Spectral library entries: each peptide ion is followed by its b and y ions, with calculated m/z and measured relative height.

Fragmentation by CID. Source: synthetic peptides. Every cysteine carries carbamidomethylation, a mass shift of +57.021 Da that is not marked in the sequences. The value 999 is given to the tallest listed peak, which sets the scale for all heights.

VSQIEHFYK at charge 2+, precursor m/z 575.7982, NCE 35
187.108/38 "b(2)"
310.176/133 "y(2)"
315.166/124 "b(3)"
362.177/4 "y(5)²⁺"
418.719/14 "y(6)²⁺"
421.214/5 "b(7)²⁺"
428.250/77 "b(4)"
457.245/215 "y(3)"
482.748/370 "y(7)²⁺"
502.745/17 "b(8)²⁺"
526.264/999 "y(8)²⁺"
557.293/302 "b(5)"
594.303/279 "y(4)"
694.352/146 "b(6)"
723.346/563 "y(5)"
836.430/578 "y(6)"
841.420/202 "b(7)"
964.489/223 "y(7)"
1004.484/300 "b(8)"
1051.521/92 "y(8)"

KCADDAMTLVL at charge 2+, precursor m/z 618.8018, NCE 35
231.170/37 "y(2)"
289.133/1 "b(2)"
331.134/1 "b(6)²⁺"
344.254/8 "y(3)"
360.170/4 "b(3)"
445.302/18 "y(4)"
447.178/13 "b(8)²⁺"
475.197/8 "b(4)"
503.720/168 "b(9)²⁺"
553.254/999 "b(10)²⁺"
576.343/9 "y(5)"
590.224/37 "b(5)"
647.380/2 "y(6)"
661.261/10 "b(6)"
762.407/4 "y(7)"
792.302/28 "b(7)"
877.434/3 "y(8)"
893.349/34 "b(8)"
948.471/1 "y(9)"
1006.433/185 "b(9)"
1105.502/12 "b(10)"
1108.501/2 "y(10)"

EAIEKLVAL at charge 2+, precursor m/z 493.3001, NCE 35
201.087/78 "b(2)"
203.139/999 "y(2)"
272.197/1 "y(5)²⁺"
286.158/9 "b(5)²⁺"
302.207/120 "y(3)"
314.171/58 "b(3)"
393.260/292 "y(7)²⁺"
415.292/105 "y(4)"
427.753/335 "b(8)²⁺"
428.779/6 "y(8)²⁺"
443.214/64 "b(4)"
543.386/348 "y(5)"
571.309/15 "b(5)"
672.429/421 "y(6)"
684.393/35 "b(6)"
783.461/279 "b(7)"
785.513/181 "y(7)"
854.498/287 "b(8)"
856.550/11 "y(8)"

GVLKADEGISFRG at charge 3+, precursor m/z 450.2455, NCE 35
157.097/29 "b(2)"
232.140/16 "y(2)"
233.624/111 "y(4)²⁺"
235.160/2 "b(5)²⁺"
270.181/11 "b(3)"
290.166/61 "y(5)²⁺"
318.677/40 "y(6)²⁺"
357.195/18 "b(7)²⁺"
379.209/201 "y(3)"
383.198/4 "y(7)²⁺"
385.706/58 "b(8)²⁺"
398.276/36 "b(4)"
440.712/20 "y(8)²⁺"
442.248/398 "b(9)²⁺"
466.241/999 "y(4)"
469.313/9 "b(5)"
485.764/300 "b(10)²⁺"
540.278/29 "y(10)²⁺"
559.298/5 "b(11)²⁺"
579.325/35 "y(5)"
584.340/12 "b(6)"
596.820/170 "y(11)²⁺"
636.346/19 "y(6)"
637.349/17 "b(12)²⁺"
713.383/44 "b(7)"
765.389/1 "y(7)"
770.404/408 "b(8)"
883.488/45 "b(9)"
970.520/1 "b(10)"

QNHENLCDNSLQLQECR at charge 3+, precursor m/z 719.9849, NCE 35
243.109/12 "b(2)"
255.109/1 "b(4)²⁺"
296.629/6 "y(4)²⁺"
312.130/5 "b(5)²⁺"
335.150/286 "y(2)"
353.171/66 "y(5)²⁺"
368.672/16 "b(6)²⁺"
380.168/11 "b(3)"
417.200/144 "y(6)²⁺"
448.688/29 "b(7)²⁺"
464.192/650 "y(3)"
473.742/112 "y(7)²⁺"
506.201/62 "b(8)²⁺"
509.210/28 "b(4)"
517.258/73 "y(8)²⁺"
563.223/77 "b(9)²⁺"
574.280/114 "y(9)²⁺"
592.251/999 "y(4)"
606.739/238 "b(10)²⁺"
623.253/60 "b(5)"
631.793/141 "y(10)²⁺"
663.281/415 "b(11)²⁺"
705.335/865 "y(5)"
711.809/427 "y(11)²⁺"
727.310/104 "b(12)²⁺"
736.337/67 "b(6)"
768.351/36 "y(12)²⁺"
783.852/707 "b(13)²⁺"
825.372/16 "y(13)²⁺"
833.393/838 "y(6)"
847.881/610 "b(14)²⁺"
896.368/80 "b(7)"
912.402/335 "b(15)²⁺"
946.477/202 "y(7)"
958.423/26 "y(15)²⁺"
992.418/153 "b(16)²⁺"
1011.395/86 "b(8)"
1015.444/5 "y(16)²⁺"
1033.510/61 "y(8)"
1125.438/66 "b(9)"
1147.552/38 "y(9)"
1212.470/42 "b(10)"
1262.579/22 "y(10)"
1325.554/73 "b(11)"
1422.610/5 "y(11)"
1453.612/20 "b(12)"
1566.697/3 "b(13)"

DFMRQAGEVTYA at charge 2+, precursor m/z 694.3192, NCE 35
253.118/107 "y(2)"
263.103/10 "b(2)"
354.166/104 "y(3)"
375.174/15 "b(6)²⁺"
394.143/9 "b(3)"
453.234/97 "y(4)"
468.206/23 "b(8)²⁺"
517.740/60 "b(9)²⁺"
550.244/62 "b(4)"
563.271/75 "y(10)²⁺"
568.264/215 "b(10)²⁺"
582.277/63 "y(5)"
636.806/242 "y(11)²⁺"
639.298/84 "y(6)"
649.795/999 "b(11)²⁺"
678.303/60 "b(5)"
710.336/23 "y(7)"
749.340/75 "b(6)"
806.361/36 "b(7)"
838.394/21 "y(8)"
935.404/222 "b(8)"
994.495/26 "y(9)"
1034.472/302 "b(9)"
1125.536/16 "y(10)"
1135.520/236 "b(10)"
1272.604/1 "y(11)"
1298.583/1 "b(11)"

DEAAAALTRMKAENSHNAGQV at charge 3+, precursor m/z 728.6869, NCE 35
245.077/237 "b(2)"
246.145/40 "y(2)"
303.166/24 "y(3)"
313.156/6 "y(6)²⁺"
316.114/278 "b(3)"
374.203/14 "y(4)"
387.151/142 "b(4)"
450.233/37 "b(9)²⁺"
458.188/101 "b(5)"
478.215/5 "y(9)²⁺"
488.246/37 "y(5)"
529.225/83 "b(6)"
577.781/27 "y(11)²⁺"
615.319/76 "b(12)²⁺"
625.305/58 "y(6)"
642.309/135 "b(7)"
643.301/40 "y(12)²⁺"
679.840/129 "b(13)²⁺"
712.337/137 "y(7)"
721.352/37 "y(13)²⁺"
736.862/21 "b(14)²⁺"
743.357/24 "b(8)"
771.876/268 "y(14)²⁺"
780.378/19 "b(15)²⁺"
826.380/102 "y(8)"
828.418/338 "y(15)²⁺"
848.907/400 "b(16)²⁺"
863.936/665 "y(16)²⁺"
899.455/967 "y(17)²⁺"
899.458/967 "b(9)"
905.929/308 "b(17)²⁺"
934.973/644 "y(18)²⁺"
941.447/481 "b(18)²⁺"
955.423/81 "y(9)"
970.492/999 "y(19)²⁺"
1026.460/191 "y(10)"
1030.499/95 "b(10)"
1033.987/408 "b(20)²⁺"
1035.013/221 "y(20)²⁺"
1154.555/14 "y(11)"
1158.594/39 "b(11)"
1229.631/7 "b(12)"
1285.595/5 "y(12)"
1358.673/4 "b(13)"
1472.716/1 "b(14)"
1542.744/1 "y(14)"
1559.748/1 "b(15)"

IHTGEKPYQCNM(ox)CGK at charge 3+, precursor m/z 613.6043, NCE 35
204.134/5 "y(2)"
205.113/3 "b(4)²⁺"
251.150/242 "b(2)"
269.635/1 "b(5)²⁺"
352.198/24 "b(3)"
364.165/8 "y(3)"
382.208/1 "b(7)²⁺"
393.141/2 "y(6)²⁺"
409.219/1 "b(4)"
463.740/1 "b(8)²⁺"
511.200/7 "y(4)"
527.769/7 "b(9)²⁺"
538.262/5 "b(5)"
538.702/5 "y(8)²⁺"
607.785/772 "b(10)²⁺"
625.243/9 "y(5)"
651.275/33 "y(10)²⁺"
664.806/2 "b(11)²⁺"
666.357/4 "b(6)"
715.797/9 "y(11)²⁺"
738.324/4 "b(12)²⁺"
744.307/301 "y(12)²⁺"
763.410/86 "b(7)"
794.831/999 "y(13)²⁺"
818.339/3 "b(13)²⁺"
846.850/31 "b(14)²⁺"
863.361/12 "y(14)²⁺"
913.332/10 "y(7)"
926.473/2 "b(8)"
1054.532/1 "b(9)"
1076.396/3 "y(8)"
1173.449/24 "y(9)"
1301.544/1 "y(10)"
1487.608/1 "y(12)"

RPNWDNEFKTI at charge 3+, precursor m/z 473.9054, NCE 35
181.126/4 "y(3)²⁺"
233.150/97 "y(2)"
254.161/306 "b(2)"
277.645/32 "b(4)²⁺"
319.181/23 "y(5)²⁺"
335.159/179 "b(5)²⁺"
361.245/151 "y(3)"
368.204/78 "b(3)"
376.203/139 "y(6)²⁺"
392.180/153 "b(6)²⁺"
433.716/73 "y(7)²⁺"
456.702/999 "b(7)²⁺"
508.313/506 "y(4)"
526.756/21 "y(8)²⁺"
530.236/48 "b(8)²⁺"
554.283/63 "b(4)"
583.777/178 "y(9)²⁺"
594.283/106 "b(9)²⁺"
632.304/19 "y(10)²⁺"
637.356/234 "y(5)"
644.807/289 "b(10)²⁺"
669.310/105 "b(5)"
751.398/86 "y(6)"
783.353/33 "b(6)"
866.425/7 "y(7)"
912.396/13 "b(7)"
1059.464/10 "b(8)"
1187.559/2 "b(9)"

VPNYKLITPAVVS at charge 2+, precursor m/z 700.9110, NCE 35
197.128/1 "b(2)"
205.118/17 "y(2)"
304.187/8 "y(3)"
311.171/7 "b(3)"
358.211/2 "b(6)²⁺"
375.224/17 "y(4)"
464.297/5 "y(9)²⁺"
465.276/6 "b(8)²⁺"
472.277/188 "y(5)"
474.235/25 "b(4)"
513.803/5 "b(9)²⁺"
549.321/268 "b(10)²⁺"
573.324/226 "y(6)"
598.856/830 "b(11)²⁺"
602.330/39 "b(5)"
648.390/999 "b(12)²⁺"
651.377/83 "y(12)²⁺"
686.408/10 "y(7)"
715.414/36 "b(6)"
799.492/14 "y(8)"
828.498/431 "b(7)"
927.587/72 "y(9)"
929.545/435 "b(8)"
1026.598/13 "b(9)"
1090.651/13 "y(10)"
1097.635/105 "b(10)"
1196.704/296 "b(11)"
1204.694/26 "y(11)"
1295.772/2 "b(12)"
1301.746/1 "y(12)"

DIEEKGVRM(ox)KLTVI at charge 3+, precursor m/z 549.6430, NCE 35
229.118/96 "b(2)"
231.170/27 "y(2)"
287.202/1 "y(5)²⁺"
332.218/5 "y(3)"
358.161/29 "b(3)"
360.720/4 "y(6)²⁺"
386.198/3 "b(7)²⁺"
438.770/8 "y(7)²⁺"
445.302/10 "y(4)"
464.248/21 "b(8)²⁺"
487.203/36 "b(4)"
488.305/23 "y(8)²⁺"
516.815/102 "y(9)²⁺"
537.766/52 "b(9)²⁺"
573.397/4 "y(5)"
580.863/105 "y(10)²⁺"
601.814/37 "b(10)²⁺"
615.298/6 "b(5)"
645.384/310 "y(11)²⁺"
658.356/134 "b(11)²⁺"
672.320/19 "b(6)"
708.879/129 "b(12)²⁺"
709.905/999 "y(12)²⁺"
720.432/6 "y(6)"
758.414/419 "b(13)²⁺"
766.447/8 "y(13)²⁺"
771.388/22 "b(7)"
876.534/2 "y(7)"
927.489/2 "b(8)"
975.602/3 "y(8)"
1032.623/5 "y(9)"
1074.525/1 "b(9)"
1160.718/1 "y(10)"
1289.761/1 "y(11)"
1315.704/1 "b(11)"
1416.752/1 "b(12)"

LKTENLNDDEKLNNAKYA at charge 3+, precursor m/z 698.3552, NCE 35
242.186/52 "b(2)"
253.118/73 "y(2)"
343.234/18 "b(3)"
350.205/1 "b(6)²⁺"
381.213/35 "y(3)"
397.214/7 "y(7)²⁺"
407.227/6 "b(7)²⁺"
452.250/20 "y(4)"
461.261/12 "y(8)²⁺"
472.277/37 "b(4)"
522.254/10 "b(9)²⁺"
525.783/215 "y(9)²⁺"
566.293/30 "y(5)"
583.296/108 "y(10)²⁺"
586.320/23 "b(5)"
586.775/23 "b(10)²⁺"
640.810/32 "y(11)²⁺"
650.823/36 "b(11)²⁺"
680.336/147 "y(6)"
707.365/16 "b(12)²⁺"
754.373/42 "y(13)²⁺"
764.386/34 "b(13)²⁺"
793.420/80 "y(7)"
811.394/87 "y(14)²⁺"
813.446/22 "b(7)"
821.408/58 "b(14)²⁺"
856.926/216 "b(15)²⁺"
875.916/126 "y(15)²⁺"
920.974/606 "b(16)²⁺"
921.515/606 "y(8)"
926.440/999 "y(16)²⁺"
928.473/75 "b(8)"
990.487/10 "y(17)²⁺"
1002.505/11 "b(17)²⁺"
1043.500/141 "b(9)"
1050.558/19 "y(9)"
1165.585/7 "y(10)"
1172.543/35 "b(10)"
1280.612/7 "y(11)"
1300.638/4 "b(11)"
1394.655/7 "y(12)"
1507.739/2 "y(13)"

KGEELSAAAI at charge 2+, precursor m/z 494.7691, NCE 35
186.124/2 "b(2)"
203.139/159 "y(2)"
274.176/30 "y(3)"
279.150/1 "b(5)²⁺"
315.166/7 "b(3)"
322.666/1 "b(6)²⁺"
345.213/24 "y(4)"
358.185/8 "b(7)²⁺"
393.703/203 "b(8)²⁺"
429.222/875 "b(9)²⁺"
432.245/53 "y(5)"
444.209/21 "b(4)"
545.329/15 "y(6)"
557.293/101 "b(5)"
644.325/47 "b(6)"
674.372/8 "y(7)"
715.362/93 "b(7)"
786.399/530 "b(8)"
803.415/3 "y(8)"
857.436/999 "b(9)"
860.436/3 "y(9)"

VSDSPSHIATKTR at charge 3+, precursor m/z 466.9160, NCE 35
175.119/3 "y(1)"
187.108/63 "b(2)"
253.158/1 "y(4)²⁺"
276.167/3 "y(2)"
288.677/3 "y(5)²⁺"
302.135/14 "b(3)"
345.219/7 "y(6)²⁺"
355.659/2 "b(7)²⁺"
389.167/27 "b(4)"
404.262/3 "y(3)"
412.201/7 "b(8)²⁺"
413.748/7 "y(7)²⁺"
447.719/10 "b(9)²⁺"
457.264/11 "y(8)²⁺"
486.219/1 "b(5)"
505.791/133 "y(9)²⁺"
549.307/138 "y(10)²⁺"
573.251/1 "b(6)"
576.346/16 "y(5)"
606.820/999 "y(11)²⁺"
612.815/2 "b(12)²⁺"
650.336/397 "y(12)²⁺"
689.430/4 "y(6)"
710.310/4 "b(7)"
823.394/1 "b(8)"
826.489/1 "y(7)"
894.432/1 "b(9)"
913.521/1 "y(8)"
995.479/1 "b(10)"
1010.574/1 "y(9)"